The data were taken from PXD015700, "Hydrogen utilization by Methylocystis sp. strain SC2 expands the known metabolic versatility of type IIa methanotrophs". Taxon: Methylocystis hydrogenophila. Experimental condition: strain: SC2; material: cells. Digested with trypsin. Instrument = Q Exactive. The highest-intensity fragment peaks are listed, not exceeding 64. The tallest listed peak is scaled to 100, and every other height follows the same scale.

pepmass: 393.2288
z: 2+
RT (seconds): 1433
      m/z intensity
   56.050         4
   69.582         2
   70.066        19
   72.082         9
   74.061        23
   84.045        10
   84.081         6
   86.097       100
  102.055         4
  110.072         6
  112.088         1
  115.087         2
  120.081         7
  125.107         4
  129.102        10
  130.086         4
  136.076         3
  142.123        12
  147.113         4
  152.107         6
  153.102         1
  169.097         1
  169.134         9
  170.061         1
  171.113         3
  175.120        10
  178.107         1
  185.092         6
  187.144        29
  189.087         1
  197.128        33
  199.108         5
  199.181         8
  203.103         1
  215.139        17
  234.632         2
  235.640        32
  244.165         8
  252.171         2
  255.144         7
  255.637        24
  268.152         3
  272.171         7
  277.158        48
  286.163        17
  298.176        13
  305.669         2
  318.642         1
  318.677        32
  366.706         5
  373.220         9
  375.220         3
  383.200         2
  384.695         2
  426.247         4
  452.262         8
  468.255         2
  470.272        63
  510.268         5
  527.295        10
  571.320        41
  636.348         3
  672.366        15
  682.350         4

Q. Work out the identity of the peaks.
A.
70.066: immonium P
74.061: immonium T
86.097: immonium L/I
112.088: immonium R-NH3
171.113: int TP-CO
175.120: y1
185.092: int TT-H2O
187.144: a2
197.128: b2-H2O
199.108: int TP
203.103: int TT
215.139: b2
235.640: y4++
255.144: y2-NH3
272.171: y2
277.158: y5-H2O++
286.163: y5++
298.176: b3-H2O
373.220: y3
452.262: y4-H2O
470.272: y4
571.320: y5
672.366: y6

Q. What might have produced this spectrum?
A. LTTPTPR
Match confidence: high

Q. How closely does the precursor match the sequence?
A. Against the calculated m/z of 393.2294, the error is -1.6 ppm.

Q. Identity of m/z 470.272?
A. The peak at m/z 470.272 is assigned to y4, which represents the last 4 residues (PTPR), charge 1+.